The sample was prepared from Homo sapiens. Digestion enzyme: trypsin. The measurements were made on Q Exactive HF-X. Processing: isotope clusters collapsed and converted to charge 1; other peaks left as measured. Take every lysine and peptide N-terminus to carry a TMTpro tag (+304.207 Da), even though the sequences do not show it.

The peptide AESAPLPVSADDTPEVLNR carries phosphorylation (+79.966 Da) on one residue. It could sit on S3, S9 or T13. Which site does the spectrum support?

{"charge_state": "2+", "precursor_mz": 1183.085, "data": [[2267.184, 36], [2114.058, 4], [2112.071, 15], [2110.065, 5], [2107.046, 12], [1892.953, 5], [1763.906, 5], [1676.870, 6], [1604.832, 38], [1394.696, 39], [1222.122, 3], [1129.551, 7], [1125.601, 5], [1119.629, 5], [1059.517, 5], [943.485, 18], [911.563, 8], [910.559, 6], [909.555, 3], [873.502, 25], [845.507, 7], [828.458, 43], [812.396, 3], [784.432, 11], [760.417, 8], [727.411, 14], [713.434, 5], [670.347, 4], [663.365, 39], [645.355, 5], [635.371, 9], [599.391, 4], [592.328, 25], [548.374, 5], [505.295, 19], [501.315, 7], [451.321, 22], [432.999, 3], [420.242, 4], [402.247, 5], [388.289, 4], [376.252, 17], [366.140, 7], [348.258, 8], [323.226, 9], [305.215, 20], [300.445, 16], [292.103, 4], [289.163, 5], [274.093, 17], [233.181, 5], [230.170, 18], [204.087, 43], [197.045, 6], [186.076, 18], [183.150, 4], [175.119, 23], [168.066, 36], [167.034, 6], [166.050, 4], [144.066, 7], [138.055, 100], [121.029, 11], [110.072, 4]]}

The position is S9, as in AESAPLPVS[+79.9663]ADDTPEVLNR. The site that agrees with y7 at 828.458, y8 at 943.485 and y10 at 1129.551 is S9 and not T13. The observation of b3 at 592.328, b4 at 663.365 and b6 at 873.502 is consistent with S9 and inconsistent with S3.

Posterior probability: 0.99
Marked peaks: 175.119 (y1), 289.163 (y2), 305.215 (tag ion), 348.258 (a1), 376.252 (b1), 402.247 (y3), 501.315 (y4), 505.295 (b2), 592.328 (b3), 635.371 (a4), 645.355 (b4-H2O), 663.365 (b4), 727.411 (y6), 760.417 (b5), 828.458 (y7), 845.507 (a6), 873.502 (b6), 943.485 (y8), 1129.551 (y10), 1394.696 (y13-H3PO4), 1604.832 (y15-H3PO4)